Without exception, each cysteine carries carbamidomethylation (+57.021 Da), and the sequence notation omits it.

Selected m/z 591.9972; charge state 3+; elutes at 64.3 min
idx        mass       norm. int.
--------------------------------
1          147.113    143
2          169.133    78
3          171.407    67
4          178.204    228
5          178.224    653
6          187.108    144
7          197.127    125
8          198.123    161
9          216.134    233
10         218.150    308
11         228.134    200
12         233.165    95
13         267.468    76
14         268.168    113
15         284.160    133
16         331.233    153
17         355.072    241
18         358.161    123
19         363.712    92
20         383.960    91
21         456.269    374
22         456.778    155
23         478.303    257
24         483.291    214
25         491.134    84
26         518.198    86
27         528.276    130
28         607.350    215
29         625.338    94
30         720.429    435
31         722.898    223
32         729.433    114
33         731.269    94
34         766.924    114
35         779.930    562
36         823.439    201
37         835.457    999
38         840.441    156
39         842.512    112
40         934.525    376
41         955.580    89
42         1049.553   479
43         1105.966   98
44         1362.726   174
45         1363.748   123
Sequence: KSPVAK(+114.04)DVDLEFLAK (prob. 99%)
Modified residues: a diglycine remnant of ubiquitin on K6; Molecular formula: C80H132N20O25; Monoisotopic mass: 1772.9672 Da; Cleavages seen: 13 of 14; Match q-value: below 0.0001; Species: Homo sapiens; Residues the ladder does not order: P3-V4
Peak labels: 147.113 (y1); 218.150 (y2); 331.233 (y3); 478.303 (y4); 607.350 (y5); 720.429 (y6); 835.457 (y7); 934.525 (y8); 1049.553 (y9); 1362.726 (y11); 779.930 (y13++); 823.439 (y14++); 216.134 (b2); 483.291 (b5); 198.123 (b2-H2O); 169.133 (int. PV-CO); 197.127 (int. PV); 268.168 (int. PVA); 284.160 (int. SPV); 358.161 (int. DLE); 528.276 (int. VAK(+114.04)D)

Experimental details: The sample was prepared from Homo sapiens. Sample details: strain: HEK293T; material: cells; extract: K-ε-GG ubiquitin remnant peptide enrichment. The digest was prepared with trypsin. Acquisition: HCD on Orbitrap Fusion Lumos.